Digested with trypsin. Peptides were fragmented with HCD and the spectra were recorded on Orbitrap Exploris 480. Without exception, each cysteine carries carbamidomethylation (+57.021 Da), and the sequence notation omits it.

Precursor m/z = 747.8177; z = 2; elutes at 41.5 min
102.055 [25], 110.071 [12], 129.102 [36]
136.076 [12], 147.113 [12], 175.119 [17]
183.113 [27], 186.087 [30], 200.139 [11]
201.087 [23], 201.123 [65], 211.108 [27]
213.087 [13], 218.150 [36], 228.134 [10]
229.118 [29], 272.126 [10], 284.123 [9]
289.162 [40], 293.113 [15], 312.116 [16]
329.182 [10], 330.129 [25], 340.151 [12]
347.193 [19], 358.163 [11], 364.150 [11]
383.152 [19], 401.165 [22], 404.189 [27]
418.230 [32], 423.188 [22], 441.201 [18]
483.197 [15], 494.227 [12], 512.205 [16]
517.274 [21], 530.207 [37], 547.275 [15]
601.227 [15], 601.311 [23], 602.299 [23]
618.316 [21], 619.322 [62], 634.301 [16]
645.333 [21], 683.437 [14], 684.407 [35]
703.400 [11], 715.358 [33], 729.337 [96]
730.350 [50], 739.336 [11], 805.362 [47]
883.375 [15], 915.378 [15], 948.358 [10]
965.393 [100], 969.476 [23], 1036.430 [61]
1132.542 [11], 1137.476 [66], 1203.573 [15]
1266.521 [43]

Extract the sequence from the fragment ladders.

Taking the precursor at m/z 747.8177 with its charge of 2+, we get a neutral mass of 1493.621 Da.

Beginning at water plus a proton (19.018), read the y ions from the C-terminus:
y1 175.119: +156.101 = R
y2 289.162: +114.043 = N
y3 404.189: +115.027 = D
y4 517.274: +113.085 = L/I
y5 645.333: +128.059 = Q
y6 805.362: +160.029 = C(+57.02)
y7 965.393: +160.031 = C(+57.02)
y8 1036.430: +71.037 = A
y9 1137.476: +101.046 = T
y10 1266.521: +129.045 = E
MH+ - last y ion: 228.11 = a gap consistent with D + L/I, or E + V, or M + P

We read the b series from the N-terminus, starting from a proton (1.007):
b2 229.118: +228.111 = a gap consistent with D + L/I, or E + V, or M + P
b3 358.163: +129.045 = E

What the steps support is <gap 228.111>ETACCQLDNR; they leave the rest open. Each L may be isoleucine.

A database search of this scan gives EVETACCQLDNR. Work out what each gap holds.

EV accounts for the 228.111 gap (calc. 228.111).
Total: 1493.624 Da calculated, 1493.621 Da from the precursor.

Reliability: 99%
Ion assignments:
a1: 102.06
y1: 175.12
a2: 201.12
b2-H2O: 211.11
b2: 229.12
y2: 289.16
b3-H2O: 340.15
b3: 358.16
y3: 404.19
b4-H2O: 441.20
y7++: 483.20
y4: 517.27
y5: 645.33
y6: 805.36
y7-NH3: 948.36
y7: 965.39
y8: 1036.43
y9: 1137.48
y10: 1266.52